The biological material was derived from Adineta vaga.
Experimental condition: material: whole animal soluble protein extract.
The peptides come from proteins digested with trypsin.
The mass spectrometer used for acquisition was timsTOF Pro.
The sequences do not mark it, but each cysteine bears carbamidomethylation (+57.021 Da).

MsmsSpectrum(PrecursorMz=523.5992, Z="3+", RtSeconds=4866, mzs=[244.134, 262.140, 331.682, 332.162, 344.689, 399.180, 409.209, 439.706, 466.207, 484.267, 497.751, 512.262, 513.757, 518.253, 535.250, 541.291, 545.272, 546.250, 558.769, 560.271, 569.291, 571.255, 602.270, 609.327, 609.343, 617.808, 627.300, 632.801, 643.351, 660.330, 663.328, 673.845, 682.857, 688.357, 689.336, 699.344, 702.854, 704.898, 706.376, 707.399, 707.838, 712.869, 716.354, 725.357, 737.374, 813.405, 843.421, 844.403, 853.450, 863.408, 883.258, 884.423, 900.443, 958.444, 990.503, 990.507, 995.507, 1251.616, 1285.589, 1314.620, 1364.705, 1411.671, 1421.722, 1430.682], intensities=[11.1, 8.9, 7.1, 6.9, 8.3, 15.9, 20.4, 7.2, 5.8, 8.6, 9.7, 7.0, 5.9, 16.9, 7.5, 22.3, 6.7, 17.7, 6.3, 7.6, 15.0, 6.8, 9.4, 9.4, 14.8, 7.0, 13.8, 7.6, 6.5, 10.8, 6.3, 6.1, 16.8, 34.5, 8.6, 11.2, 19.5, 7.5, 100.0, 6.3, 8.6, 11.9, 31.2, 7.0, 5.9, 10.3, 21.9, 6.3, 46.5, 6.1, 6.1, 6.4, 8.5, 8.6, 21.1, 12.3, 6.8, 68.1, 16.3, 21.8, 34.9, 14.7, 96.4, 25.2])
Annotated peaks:
y2: 262.14
int. FPS: 332.16
y6-H2O^2: 344.69
int. FNH: 399.18
y3: 409.21
int. LFNH: 512.26
int. FNHF: 546.25
int. PSIFD: 560.27
y5: 609.33
y11-H2O^2: 673.85
y11^2: 682.86
y6-H2O: 688.36
y6: 706.38
b6: 716.35
y7: 853.45
y8: 990.50
y10: 1251.62
y11: 1364.71
y12: 1421.72
Assignment: FGLFNHFPSIFDK
Confidence in the match: confident, 99%
Competing matches: none
PTMs: none
Chemical formula: C78H105N17O18
Mass error: -4.2 ppm
Intensity explained: 54%
Backbone bonds with an ion: 9 of 12
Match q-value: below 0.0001
Order not shown by the fragments: F4-N5, S9-I10, D12-K13